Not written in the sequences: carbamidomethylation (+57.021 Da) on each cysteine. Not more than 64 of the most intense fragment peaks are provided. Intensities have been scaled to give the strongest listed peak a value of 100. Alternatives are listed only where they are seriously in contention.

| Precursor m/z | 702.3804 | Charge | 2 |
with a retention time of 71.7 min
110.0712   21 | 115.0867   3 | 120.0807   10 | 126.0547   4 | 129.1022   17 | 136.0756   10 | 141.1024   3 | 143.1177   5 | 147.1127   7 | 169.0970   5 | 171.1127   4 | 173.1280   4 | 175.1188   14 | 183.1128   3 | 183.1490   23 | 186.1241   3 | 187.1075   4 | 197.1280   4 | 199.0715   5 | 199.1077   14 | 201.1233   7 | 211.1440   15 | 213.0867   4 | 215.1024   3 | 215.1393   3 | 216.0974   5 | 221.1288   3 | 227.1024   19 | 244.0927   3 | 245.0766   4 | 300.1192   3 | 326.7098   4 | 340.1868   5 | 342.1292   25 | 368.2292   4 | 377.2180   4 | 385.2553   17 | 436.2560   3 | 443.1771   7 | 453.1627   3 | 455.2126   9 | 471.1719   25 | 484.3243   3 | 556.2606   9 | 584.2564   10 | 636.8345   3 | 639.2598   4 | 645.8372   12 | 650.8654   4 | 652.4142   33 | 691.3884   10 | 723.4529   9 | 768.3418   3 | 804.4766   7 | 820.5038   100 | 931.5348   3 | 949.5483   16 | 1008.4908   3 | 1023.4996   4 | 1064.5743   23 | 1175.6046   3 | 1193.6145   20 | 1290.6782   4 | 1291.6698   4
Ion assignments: y1 175.1188, y3 385.2553, y4 484.3243, y6 652.4142, y6 2+ 326.7098, y7 723.4529, y8 820.5038, y9 949.5483, y10 1064.5743, y11 1193.6145, y12 1290.6782, y12 2+ 645.8372, b2 211.1440, b3 340.1868, b4 455.2126, b5 584.2564, y3-NH3 368.2292, y9-H2O 931.5348, y11-H2O 1175.6046, y12-H2O 2+ 636.8345, a2 183.1490, a5 556.2606, int. PA-CO 141.1024, int. AV-CO 143.1177, int. PA 169.0970, int. AV 171.1127, int. VP 197.1280, int. PE-CO 199.1077, int. PE 227.1024, int. ED 245.0766, int. PED 342.1292, int. PAPAV 436.2560, int. PEDE 471.1719, int. PEDEPA 639.2598
Possible sequences:
* LPEDEPAPAVPLR [near certain]
Mods: none
Molecular formula: C63H102N16O20
Monoisotopic mass: 1402.7456 Da
Precursor mass error: +0.4 ppm
Explained intensity: 73%
Bonds covered: 10 of 12
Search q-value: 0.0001
Order taken from the database: P8-A9, P11-L12

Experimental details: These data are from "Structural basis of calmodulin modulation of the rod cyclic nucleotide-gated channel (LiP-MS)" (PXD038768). Organism: Bos taurus. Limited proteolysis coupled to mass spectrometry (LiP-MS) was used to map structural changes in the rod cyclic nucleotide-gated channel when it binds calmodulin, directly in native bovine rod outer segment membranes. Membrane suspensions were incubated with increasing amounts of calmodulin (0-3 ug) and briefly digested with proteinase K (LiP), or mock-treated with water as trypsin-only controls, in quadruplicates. Sample details: material: rod outer segment membranes. The proteins were cleaved with trypsin. Acquisition details: instrument Orbitrap Exploris 480, fragmentation HCD.